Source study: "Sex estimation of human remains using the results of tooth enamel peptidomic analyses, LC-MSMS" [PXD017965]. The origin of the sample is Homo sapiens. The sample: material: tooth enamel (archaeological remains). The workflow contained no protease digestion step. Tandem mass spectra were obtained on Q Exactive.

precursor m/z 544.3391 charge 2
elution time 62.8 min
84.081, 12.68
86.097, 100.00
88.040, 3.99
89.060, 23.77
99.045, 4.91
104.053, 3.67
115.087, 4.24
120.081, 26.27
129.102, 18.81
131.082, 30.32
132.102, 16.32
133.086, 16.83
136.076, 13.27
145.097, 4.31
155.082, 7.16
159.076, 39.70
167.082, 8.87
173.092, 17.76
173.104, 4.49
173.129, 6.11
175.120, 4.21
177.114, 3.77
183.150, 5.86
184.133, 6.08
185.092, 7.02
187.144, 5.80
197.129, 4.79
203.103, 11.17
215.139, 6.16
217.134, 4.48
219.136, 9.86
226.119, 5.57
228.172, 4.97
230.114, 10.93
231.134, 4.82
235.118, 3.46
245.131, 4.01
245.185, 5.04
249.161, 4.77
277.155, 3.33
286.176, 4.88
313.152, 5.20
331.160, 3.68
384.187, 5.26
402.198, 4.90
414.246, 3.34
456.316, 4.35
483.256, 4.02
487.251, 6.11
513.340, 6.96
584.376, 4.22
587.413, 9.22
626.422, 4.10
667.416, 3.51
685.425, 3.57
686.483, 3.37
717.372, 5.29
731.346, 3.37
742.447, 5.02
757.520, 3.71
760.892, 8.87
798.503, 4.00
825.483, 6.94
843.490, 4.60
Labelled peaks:
immonium K-NH3 84.081
immonium L/I 86.097
a2 131.082
y1 132.102
int(AT-CO) 145.097
int(AT-H2O) 155.082
b2 159.076
int(AT) 173.092
int(IT-CO) 187.144
int(IT-H2O) 197.129
int(IT) 215.139
int(VK) 228.172
b3 230.114
y2 245.185
b4-H2O 313.152
b4 331.160
b5-H2O 384.187
b5 402.198
int(KITL) 456.316
b6-H2O 483.256
y5 587.413
y6 686.483
b8 742.447
y7 757.520
b9-H2O 825.483
b9 843.490
Proposed peptide: SAATAVKITLL
Confidence: very strong, 99%
Other candidates: n/a
Mods: none
Monoisotopic mass: 1086.6649 Da
Precursor error: -1.1 ppm
Matched intensity: 55%
Bond coverage: 8 of 10
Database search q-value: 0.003
Protein's organism: Homo sapiens
Observed mass: 1086.664 Da